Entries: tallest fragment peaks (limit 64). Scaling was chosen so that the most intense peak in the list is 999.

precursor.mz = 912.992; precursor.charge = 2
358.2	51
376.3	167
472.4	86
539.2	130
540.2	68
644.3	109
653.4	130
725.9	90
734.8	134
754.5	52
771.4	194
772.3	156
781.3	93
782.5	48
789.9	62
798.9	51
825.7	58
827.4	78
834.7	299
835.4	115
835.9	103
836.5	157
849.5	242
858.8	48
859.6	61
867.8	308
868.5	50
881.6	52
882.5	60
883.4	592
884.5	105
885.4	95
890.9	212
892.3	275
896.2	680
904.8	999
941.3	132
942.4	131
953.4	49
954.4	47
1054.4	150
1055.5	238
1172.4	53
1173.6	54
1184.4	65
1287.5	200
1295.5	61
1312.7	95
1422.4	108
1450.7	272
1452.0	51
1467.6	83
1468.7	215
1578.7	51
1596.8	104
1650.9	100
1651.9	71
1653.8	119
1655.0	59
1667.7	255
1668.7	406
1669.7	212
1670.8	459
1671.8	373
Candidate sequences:
#1 (tmt)-QRQEIC(cam)QNYK(tmt) - 99%
Molecular formula: C72[13C]8H131N21[15N]2O23S
Observed mass: 1823.969 Da
Order not fixed by the main ion series: R2-E4
Ions assigned: 376.3 -> y1, 539.2 -> y2, 653.4 -> y3, 734.8 -> y9++, 754.5 -> b4-NH3, 771.4 -> b4, 781.3 -> y4, 782.5 -> y4 13C, 904.8 -> prec-NH3++, 941.3 -> y5, 1054.4 -> y6, 1172.4 -> b7, 1450.7 -> y9-NH3, 1467.6 -> y9

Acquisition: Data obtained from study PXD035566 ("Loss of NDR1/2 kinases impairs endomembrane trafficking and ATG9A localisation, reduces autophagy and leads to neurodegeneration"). Derived from Mus musculus. Digest: trypsin. Tandem mass spectra were obtained on Orbitrap Eclipse by means of CID fragmentation. Low-resolution MS/MS; allow 0.5 m/z on fragment masses.